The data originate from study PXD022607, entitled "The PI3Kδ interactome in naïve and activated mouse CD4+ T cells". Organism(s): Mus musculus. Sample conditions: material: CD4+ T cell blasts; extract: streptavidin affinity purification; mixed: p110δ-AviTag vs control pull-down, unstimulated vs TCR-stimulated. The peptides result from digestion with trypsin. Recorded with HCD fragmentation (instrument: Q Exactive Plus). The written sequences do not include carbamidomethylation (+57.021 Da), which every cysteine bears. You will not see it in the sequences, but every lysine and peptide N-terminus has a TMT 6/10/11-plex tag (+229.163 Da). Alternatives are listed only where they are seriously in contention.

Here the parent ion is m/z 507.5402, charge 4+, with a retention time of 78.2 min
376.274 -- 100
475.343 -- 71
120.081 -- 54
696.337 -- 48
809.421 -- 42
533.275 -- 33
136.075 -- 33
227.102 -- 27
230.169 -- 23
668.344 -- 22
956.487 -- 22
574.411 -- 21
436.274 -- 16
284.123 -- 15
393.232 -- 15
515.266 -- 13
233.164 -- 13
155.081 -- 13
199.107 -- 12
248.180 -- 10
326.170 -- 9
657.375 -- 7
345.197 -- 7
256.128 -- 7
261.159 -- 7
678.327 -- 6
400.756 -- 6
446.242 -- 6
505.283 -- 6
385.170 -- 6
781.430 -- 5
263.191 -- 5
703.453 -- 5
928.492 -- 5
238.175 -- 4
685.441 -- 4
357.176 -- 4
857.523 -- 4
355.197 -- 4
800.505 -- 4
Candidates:
- DTSYLFITGPEVVK	0.99
Modified residues: only the fixed ones | Monoisotopic mass: 2026.1392 Da | Bond coverage: 12 of 13 | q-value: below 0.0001 | Observed mass: 2026.132 Da
Identified fragments: 120.08 -> imm F; 136.08 -> imm Y; 155.08 -> int. GP; 199.11 -> int. PE-CO; 227.10 -> int. PE; 230.17 -> tag ion; 233.16 -> int. LF-CO; 238.18 -> y2 2+; 256.13 -> int. TGP; 261.16 -> int. LF; 284.12 -> int. GPE; 326.17 -> int. PEV; 345.20 -> b1; 376.27 -> y1; 385.17 -> int. TGPE; 400.76 -> y5 2+; 446.24 -> b2; 475.34 -> y2; 505.28 -> a3; 515.27 -> b3-H2O; 533.28 -> b3; 574.41 -> y3; 668.34 -> a4; 678.33 -> b4-H2O; 685.44 -> y4-H2O; 696.34 -> b4; 703.45 -> y4; 781.43 -> a5; 800.51 -> y5; 809.42 -> b5; 857.52 -> y6; 928.49 -> a6; 956.49 -> b6